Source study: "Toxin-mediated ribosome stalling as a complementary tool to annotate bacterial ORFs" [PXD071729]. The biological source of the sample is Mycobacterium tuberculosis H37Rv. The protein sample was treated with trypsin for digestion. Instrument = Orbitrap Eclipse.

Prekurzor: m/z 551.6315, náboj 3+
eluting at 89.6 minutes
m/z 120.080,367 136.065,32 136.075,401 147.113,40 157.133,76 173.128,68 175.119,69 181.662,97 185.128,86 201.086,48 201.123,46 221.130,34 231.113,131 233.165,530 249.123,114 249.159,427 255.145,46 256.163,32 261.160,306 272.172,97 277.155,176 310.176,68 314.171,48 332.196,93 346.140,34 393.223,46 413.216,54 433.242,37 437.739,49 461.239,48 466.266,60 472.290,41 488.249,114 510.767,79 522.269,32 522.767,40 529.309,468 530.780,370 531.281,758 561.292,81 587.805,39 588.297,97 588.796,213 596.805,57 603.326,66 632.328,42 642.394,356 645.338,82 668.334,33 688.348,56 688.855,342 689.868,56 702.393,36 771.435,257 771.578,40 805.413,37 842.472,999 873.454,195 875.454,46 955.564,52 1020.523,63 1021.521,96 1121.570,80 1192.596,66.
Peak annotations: 147.113 [y1], 310.176 [y2], 466.266 [y4], 603.326 [y5], 702.393 [y6], 873.454 [y8], 1020.523 [y9], 510.767 [y9^2], 1121.570 [y10], 561.292 [y10^2], 1192.596 [y11], 596.805 [y11^2], 632.328 [y12^2], 277.155 [b2], 587.805 [y11-H2O^2], 588.297 [y11-NH3^2], 249.159 [a2], 256.163 [internal-LAA], 393.223 [internal-VHGV], 120.080 [immonium F], 136.075 [immonium Y]
Likeliest peptide: YLLAATFGNVHGVYK (99%)
PTMs: none
Elemental formula: C79H117N19O20
Theoretical neutral mass: 1651.8722 Da
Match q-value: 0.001
Protein: Fructose-bisphosphate aldolase (fba, P9WQA3)
Position in protein: 202-216
Taxon: Mycobacterium tuberculosis
Precursor neutral mass: 1651.873 Da
Order taken from the database: Y1-L2, G8-N9, G12-V13